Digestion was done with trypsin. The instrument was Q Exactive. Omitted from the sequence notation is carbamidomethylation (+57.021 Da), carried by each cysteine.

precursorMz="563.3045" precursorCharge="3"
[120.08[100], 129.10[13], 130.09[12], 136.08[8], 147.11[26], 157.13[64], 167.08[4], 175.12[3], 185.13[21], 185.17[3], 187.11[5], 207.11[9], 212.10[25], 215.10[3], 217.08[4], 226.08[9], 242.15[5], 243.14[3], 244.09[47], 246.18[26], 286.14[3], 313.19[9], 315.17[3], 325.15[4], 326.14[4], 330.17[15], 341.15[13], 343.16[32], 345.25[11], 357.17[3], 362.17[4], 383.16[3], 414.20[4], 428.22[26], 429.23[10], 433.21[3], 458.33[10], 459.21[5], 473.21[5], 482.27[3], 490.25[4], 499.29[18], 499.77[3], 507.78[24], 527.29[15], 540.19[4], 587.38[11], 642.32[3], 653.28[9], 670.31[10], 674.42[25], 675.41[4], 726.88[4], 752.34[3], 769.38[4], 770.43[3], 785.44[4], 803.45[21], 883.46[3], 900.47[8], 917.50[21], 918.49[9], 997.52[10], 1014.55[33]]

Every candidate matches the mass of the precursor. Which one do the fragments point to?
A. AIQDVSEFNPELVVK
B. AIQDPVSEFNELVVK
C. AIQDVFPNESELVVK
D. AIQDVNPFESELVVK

AIQDVFPNESELVVK, option C.

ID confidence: almost certain
Interpreted peaks:
* 147.11 = y1
* 246.18 = y2
* 345.25 = y3
* 458.33 = y4
* 587.38 = y5
* 674.42 = y6
* 803.45 = y7
* 917.50 = y8
* 1014.55 = y9
* 507.78 = y9^2
* 185.13 = b2
* 313.19 = b3
* 428.22 = b4
* 527.29 = b5
* 129.10 = y1-18
* 130.09 = y1-17
* 785.44 = y7-18
* 900.47 = y8-17
* 997.52 = y9-17
* 157.13 = a2
* 499.29 = a5
* 187.11 = internal DV-28
* 212.10 = internal PN
* 215.10 = internal DV
* 217.08 = internal ES
* 242.15 = internal IQ
* 243.14 = internal EL
* 244.09 = internal QD
* 330.17 = internal SEL
* 341.15 = internal PNE
* 343.16 = internal QDV
* 362.17 = internal DVF
* 459.21 = internal ESEL
* 670.31 = internal PNESEL
* 120.08 = Imm-F